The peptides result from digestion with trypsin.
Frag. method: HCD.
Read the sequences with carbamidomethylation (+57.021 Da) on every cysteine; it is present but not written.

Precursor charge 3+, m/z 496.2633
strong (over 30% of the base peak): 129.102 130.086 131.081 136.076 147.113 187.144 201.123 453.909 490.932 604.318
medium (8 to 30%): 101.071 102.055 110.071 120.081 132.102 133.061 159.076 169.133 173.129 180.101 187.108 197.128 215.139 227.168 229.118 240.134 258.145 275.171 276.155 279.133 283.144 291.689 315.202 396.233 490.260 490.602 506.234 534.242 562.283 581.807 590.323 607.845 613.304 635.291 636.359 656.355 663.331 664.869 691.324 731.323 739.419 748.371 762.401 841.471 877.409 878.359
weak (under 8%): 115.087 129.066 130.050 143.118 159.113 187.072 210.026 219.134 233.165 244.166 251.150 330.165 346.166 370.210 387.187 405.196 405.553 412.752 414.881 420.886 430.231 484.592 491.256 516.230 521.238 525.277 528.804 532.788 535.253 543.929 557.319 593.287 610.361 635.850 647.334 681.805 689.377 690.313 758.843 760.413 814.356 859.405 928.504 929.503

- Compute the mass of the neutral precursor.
  Neutral mass = 3 × (m/z − 1.00728) = 1485.768 Da.

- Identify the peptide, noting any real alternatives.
  RKPVEELTEEEK
Posterior probability: 0.99

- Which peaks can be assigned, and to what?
  129.102: y1-H2O, 147.113: y1, 130.086: y1-NH3, 635.291: y5, 258.145: y2-H2O, 102.055: immonium E, 490.260: precursor-H2O 3+, 748.371: y6, 276.155: y2, 534.242: y4, 739.419: b6, 877.409: y7, 610.361: b5, 370.210: b6 2+, 387.187: y3-H2O, 405.196: y3, 532.788: b9-H2O 2+, 593.287: y10-NH3 2+, 859.405: y7-H2O, 516.230: y4-H2O

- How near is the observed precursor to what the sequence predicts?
  Error in ppm: +0.4 (calculated m/z 496.2631).

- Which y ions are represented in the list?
  y1, y2, y3, y4, y5, y6 and y7.

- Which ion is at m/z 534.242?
  The signal at m/z 534.242 corresponds to y4, namely the last 4 residues (EEEK), charge 1+.